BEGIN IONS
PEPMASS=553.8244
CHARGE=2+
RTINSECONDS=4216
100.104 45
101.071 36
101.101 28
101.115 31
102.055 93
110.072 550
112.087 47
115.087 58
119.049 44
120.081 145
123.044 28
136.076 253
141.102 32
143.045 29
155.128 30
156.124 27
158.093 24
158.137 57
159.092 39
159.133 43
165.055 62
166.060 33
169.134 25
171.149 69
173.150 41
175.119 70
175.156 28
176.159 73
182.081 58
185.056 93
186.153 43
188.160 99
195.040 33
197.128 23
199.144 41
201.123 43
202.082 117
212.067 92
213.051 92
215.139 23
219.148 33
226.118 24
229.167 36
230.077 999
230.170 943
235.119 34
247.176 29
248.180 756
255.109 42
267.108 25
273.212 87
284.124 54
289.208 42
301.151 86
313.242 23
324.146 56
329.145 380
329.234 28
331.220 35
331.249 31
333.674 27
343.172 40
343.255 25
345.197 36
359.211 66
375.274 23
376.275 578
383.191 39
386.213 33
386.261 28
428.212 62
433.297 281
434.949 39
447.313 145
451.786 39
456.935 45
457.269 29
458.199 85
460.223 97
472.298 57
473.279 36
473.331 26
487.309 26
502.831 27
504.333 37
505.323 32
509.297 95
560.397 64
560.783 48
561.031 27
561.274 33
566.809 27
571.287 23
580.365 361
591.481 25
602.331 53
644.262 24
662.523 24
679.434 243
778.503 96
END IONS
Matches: {"DNVVVFGK[TMT6plex]": "99%"}
Modified residues: a TMT 6/10/11-plex tag on K8
Elemental formula: C48[13C]4H84N11[15N]O14
Precursor mass error: +0.7 ppm
Backbone bonds with an ion: 6 of 7
Protein match: Complement C1q subcomponent subunit A (C1QA, Q5E9E3)
Location: 128-135
Protein's organism: Bos taurus
Observed mass: 1105.634 Da
Peak identities: b2 at 230.077, intact tag at 230.170, y1 at 376.275, b3 at 329.145, y3 at 580.365, y2 at 433.297, y4 at 679.434, Imm-F at 120.081, a2 at 202.082, y5 at 778.503, b2-NH3 at 213.051, b2-H2O at 212.067, a3 at 301.151, b4 at 428.212

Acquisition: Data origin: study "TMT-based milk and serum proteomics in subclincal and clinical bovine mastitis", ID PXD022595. Organism: Bos taurus. Conditions of this sample: material: serum. The protein sample was treated with trypsin for digestion. The data come from Q Exactive.